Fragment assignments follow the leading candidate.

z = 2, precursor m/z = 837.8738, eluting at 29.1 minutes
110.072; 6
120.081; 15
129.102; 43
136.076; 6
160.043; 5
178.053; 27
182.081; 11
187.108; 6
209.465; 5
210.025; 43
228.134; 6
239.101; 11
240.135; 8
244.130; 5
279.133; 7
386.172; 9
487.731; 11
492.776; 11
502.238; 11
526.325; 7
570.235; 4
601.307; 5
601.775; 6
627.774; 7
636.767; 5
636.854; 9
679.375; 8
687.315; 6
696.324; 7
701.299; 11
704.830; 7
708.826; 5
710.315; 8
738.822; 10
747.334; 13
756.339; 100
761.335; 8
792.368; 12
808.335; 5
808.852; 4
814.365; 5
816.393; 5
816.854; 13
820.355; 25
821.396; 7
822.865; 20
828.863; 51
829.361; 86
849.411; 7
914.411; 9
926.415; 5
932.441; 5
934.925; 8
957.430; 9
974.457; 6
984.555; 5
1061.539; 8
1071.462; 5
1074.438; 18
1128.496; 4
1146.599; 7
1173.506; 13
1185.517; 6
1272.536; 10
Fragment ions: 182.08: y1 +Y | 239.10: y2 +G | 386.17: y3 +F | 701.30: y8 | 914.41: y10 +GR | 1074.44: y11 +C[+57.0215] | 1173.51: y12 +V | 708.83: y14++ +SR | 502.24: b6 | 601.31: b7 +V | 761.34: b8 +C[+57.0215] | 974.46: b10 +GR | 487.73: b10++ | 601.78: b14++ | 747.33: b17++ +SFG | 957.43: b10-NH3 | 1071.46: b12-NH3 | 1128.50: b13-NH3 | 1185.52: b14-NH3 | 1272.54: b15-NH3 | 636.77: b15-NH3++ | 710.32: b16-NH3++ | 738.82: b17-NH3++ | 828.86: precursor-H2O++ | 829.36: precursor-NH3++ | 120.08: imm(F) | 136.08: imm(Y)
Match: GGGSSRVC[+57.0215]GRGGGGSFGY
Confidence in the match: 99%
Lower-ranked matches: none
Mods: carbamidomethylation on C8; Chemical formula: C67H103N25O24S; Error: +0.1 ppm; Precursor neutral mass: 1673.733 Da; Stretches of unproven order: G1-S4, S5-R6, G9-R10

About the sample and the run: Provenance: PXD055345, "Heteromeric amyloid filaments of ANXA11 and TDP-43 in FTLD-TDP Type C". organism=Homo sapiens. The sample: material: prefrontal cortex, sarkosyl-insoluble filament extract; clinical group: FTLD-TDP type C; extract: sarkosyl-insoluble, chymotrypsin digest; fraction: 1. Digestion protease: chymotrypsin. Instrument and fragmentation method: Q Exactive Plus, HCD.